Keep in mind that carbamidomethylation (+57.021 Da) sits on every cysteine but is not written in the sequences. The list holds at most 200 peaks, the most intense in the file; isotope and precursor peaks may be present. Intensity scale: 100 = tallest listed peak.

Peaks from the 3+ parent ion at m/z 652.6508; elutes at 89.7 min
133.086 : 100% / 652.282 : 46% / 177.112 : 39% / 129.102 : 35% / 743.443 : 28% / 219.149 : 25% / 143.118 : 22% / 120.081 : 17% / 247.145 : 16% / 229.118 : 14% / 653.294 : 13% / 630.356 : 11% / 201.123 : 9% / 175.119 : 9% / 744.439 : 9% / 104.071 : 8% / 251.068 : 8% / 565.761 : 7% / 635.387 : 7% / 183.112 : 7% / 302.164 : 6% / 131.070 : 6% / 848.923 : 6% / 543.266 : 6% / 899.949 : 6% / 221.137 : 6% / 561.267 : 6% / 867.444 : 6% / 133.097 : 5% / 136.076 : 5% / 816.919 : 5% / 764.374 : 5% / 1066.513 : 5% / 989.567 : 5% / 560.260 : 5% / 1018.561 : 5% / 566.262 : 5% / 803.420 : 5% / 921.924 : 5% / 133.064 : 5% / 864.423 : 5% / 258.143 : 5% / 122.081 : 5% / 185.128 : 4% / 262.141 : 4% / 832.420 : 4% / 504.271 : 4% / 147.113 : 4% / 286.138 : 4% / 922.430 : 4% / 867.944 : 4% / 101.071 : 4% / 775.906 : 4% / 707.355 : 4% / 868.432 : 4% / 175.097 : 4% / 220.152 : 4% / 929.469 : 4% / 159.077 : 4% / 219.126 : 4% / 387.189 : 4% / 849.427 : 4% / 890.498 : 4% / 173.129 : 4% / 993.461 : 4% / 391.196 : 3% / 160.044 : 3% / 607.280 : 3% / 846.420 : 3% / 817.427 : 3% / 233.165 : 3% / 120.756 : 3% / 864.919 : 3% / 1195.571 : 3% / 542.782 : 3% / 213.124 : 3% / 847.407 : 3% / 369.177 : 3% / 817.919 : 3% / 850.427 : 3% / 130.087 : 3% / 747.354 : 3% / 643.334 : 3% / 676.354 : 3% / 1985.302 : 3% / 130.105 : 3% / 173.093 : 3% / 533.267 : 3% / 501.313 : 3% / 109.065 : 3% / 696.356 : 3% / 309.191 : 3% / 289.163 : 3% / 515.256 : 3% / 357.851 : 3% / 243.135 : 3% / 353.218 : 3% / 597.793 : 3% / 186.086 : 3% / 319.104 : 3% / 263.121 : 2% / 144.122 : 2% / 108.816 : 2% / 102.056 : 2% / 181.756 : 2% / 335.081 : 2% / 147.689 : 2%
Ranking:
1) LDAENAIVHM[Oxidation]GGQW[Oxidation]LGGR	unlikely
Precursor neutral mass: 1954.931 Da
Assignments:
imm(Q) 101.071
imm(E) 102.056
y1 175.119
a2 201.123
b2 229.118
y3 289.163
y10++ 565.761
y10++ isotope 566.262
y13++ 707.355
y14++ 764.374
y16-CH4SO++ 832.420
y8 846.420
y16++ 864.423
y16++ isotope 864.919
y17++ 921.924
y17++ isotope 922.430
y9 993.461
y10-CH4SO 1066.513

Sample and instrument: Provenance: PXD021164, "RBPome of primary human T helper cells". The sample comes from Homo sapiens. Sample conditions: material: induced regulatory CD4+ T cells; treatment: UV crosslinking; extract: oligo-dT RNA interactome capture eluate, RNase treated. The digesting enzyme was trypsin. Fragmentation: HCD; instrument: Q Exactive HF.